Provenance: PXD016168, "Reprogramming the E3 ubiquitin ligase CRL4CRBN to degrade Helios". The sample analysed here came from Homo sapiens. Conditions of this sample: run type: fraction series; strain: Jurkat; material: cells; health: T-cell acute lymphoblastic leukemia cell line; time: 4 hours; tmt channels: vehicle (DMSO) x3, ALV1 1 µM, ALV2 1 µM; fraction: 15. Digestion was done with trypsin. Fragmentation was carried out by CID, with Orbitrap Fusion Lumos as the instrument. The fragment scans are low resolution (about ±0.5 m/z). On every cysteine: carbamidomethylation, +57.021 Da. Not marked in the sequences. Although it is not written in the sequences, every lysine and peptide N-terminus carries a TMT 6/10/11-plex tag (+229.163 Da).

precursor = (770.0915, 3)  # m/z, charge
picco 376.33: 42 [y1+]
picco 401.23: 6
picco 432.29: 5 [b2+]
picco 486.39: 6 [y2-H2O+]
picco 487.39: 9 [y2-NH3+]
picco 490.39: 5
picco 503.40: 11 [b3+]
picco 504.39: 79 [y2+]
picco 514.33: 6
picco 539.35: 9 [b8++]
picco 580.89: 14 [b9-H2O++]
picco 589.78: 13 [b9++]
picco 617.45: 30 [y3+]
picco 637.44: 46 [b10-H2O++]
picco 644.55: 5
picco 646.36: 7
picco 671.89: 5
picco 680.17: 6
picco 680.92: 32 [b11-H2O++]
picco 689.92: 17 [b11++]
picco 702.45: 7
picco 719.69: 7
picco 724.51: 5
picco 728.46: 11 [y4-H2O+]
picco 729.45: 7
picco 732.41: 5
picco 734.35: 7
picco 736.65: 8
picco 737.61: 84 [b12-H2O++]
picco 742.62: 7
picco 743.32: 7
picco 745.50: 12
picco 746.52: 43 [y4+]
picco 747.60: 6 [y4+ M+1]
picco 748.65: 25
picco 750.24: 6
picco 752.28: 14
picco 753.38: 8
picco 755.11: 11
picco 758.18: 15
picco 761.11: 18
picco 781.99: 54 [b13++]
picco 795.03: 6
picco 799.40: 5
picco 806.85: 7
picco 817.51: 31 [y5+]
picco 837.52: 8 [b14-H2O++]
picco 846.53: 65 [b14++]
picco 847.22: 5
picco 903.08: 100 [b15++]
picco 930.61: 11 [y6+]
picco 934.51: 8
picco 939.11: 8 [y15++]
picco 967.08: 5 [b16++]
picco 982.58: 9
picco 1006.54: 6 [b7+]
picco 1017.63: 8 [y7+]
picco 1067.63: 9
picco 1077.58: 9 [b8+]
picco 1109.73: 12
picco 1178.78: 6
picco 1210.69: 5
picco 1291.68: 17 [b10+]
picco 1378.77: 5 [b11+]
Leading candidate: TTACQSQATLSLAEIQK (secure)
Modifications: only the fixed ones
Chemical formula: C92[13C]8H172N24[15N]2O33S
Monoisotopic mass: 2307.2510 Da
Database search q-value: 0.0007
Source protein: GRB10-interacting GYF protein 2 (GIGYF2, Q6Y7W6)
Location: 935-951
Protein's organism: Homo sapiens
Precursor neutral mass: 2307.253 Da